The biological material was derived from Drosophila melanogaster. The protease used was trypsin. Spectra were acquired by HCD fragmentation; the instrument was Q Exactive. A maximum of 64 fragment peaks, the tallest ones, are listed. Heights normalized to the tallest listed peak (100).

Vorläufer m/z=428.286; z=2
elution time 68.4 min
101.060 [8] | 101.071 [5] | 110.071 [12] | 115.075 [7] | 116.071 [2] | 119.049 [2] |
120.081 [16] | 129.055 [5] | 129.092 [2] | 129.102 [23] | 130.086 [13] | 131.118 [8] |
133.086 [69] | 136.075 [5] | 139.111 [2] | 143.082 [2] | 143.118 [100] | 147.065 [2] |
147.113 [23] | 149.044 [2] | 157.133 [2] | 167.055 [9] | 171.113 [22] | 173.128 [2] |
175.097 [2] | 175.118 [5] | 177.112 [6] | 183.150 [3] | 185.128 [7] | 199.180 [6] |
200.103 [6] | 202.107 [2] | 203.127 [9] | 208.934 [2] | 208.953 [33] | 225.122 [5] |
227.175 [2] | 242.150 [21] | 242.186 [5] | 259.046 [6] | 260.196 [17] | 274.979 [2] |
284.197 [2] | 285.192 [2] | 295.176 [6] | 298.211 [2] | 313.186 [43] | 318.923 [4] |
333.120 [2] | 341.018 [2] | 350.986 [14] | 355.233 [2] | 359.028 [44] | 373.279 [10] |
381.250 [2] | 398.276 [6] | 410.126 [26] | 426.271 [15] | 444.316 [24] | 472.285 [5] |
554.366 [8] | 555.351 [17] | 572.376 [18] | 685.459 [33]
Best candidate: GLLQAILK (very strong, 99%)
Modified residues: none
Elemental formula: C40H74N10O10
Calculated mass: 854.5589 Da
Explained intensity: 49%
Cleavages seen: 6 of 7
Cleavage: one end was not made by the enzyme
Assignments: imm. Q at 101.071, y1-H2O at 129.102, y1-NH3 at 130.086, a2 at 143.118, y1 at 147.113, b2 at 171.113, y2-H2O at 242.186, y2 at 260.196, b3 at 284.197, internal-AIL at 298.211, internal-LQA at 313.186, internal-LLQ at 355.233, y3 at 373.279, internal-LLQA at 426.271, y4 at 444.316, y5-NH3 at 555.351, y5 at 572.376, y6 at 685.459